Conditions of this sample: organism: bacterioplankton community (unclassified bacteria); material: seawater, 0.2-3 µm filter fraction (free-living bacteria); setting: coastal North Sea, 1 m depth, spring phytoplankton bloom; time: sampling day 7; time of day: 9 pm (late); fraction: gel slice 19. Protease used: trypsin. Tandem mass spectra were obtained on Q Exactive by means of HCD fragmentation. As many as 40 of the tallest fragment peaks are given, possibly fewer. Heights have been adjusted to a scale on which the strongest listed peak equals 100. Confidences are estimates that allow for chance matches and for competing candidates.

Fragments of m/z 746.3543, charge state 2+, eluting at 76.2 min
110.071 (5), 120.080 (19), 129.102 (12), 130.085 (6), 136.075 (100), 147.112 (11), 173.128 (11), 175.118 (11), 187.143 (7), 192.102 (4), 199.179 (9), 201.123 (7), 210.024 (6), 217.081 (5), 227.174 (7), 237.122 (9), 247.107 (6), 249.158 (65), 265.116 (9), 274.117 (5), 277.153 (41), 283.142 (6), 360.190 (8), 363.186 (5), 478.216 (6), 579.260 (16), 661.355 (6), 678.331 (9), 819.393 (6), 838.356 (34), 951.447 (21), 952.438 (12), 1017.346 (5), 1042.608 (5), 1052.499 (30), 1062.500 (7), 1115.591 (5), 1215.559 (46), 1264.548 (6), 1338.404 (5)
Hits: {"YLYTLC[Carbamidomethyl]VTDSEK": "firm"}
Error: -1.5 ppm; Matched intensity: 76%; Cleavages seen: 9 of 11; Order taken from the database: Y1-L2, S10-E11
Peak identities: 147.112 y1, 363.186 y3, 478.216 y4, 579.260 y5, 678.331 y6, 838.356 y7, 951.447 y8, 1052.499 y9, 1215.559 y10, 277.153 b2, 129.102 y1-H2O, 130.085 y1-NH3, 249.158 a2, 173.128 int. VT-CO, 201.123 int. VT, 217.081 int. TD, 237.122 int. YT-CO, 247.107 int. YT-H2O, 265.116 int. YT, 136.075 Y immonium